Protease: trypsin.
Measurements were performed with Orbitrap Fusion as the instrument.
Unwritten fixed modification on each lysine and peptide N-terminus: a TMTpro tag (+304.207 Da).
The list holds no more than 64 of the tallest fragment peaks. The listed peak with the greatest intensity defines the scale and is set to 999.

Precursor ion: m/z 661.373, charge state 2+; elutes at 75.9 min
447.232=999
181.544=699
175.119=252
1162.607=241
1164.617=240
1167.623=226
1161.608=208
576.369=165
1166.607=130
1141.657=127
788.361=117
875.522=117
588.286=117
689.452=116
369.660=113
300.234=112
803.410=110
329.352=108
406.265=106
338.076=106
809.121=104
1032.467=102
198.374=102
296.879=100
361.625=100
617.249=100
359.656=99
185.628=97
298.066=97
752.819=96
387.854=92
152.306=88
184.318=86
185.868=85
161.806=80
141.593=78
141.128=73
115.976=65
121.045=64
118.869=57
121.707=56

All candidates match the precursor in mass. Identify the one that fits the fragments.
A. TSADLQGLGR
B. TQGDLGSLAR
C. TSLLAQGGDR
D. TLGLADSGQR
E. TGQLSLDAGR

D

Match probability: 99%
Annotation: 175.119 y1 | 406.265 b1 | 447.232 y4 | 576.369 b3 | 689.452 b4 | 803.410 y8 | 875.522 b6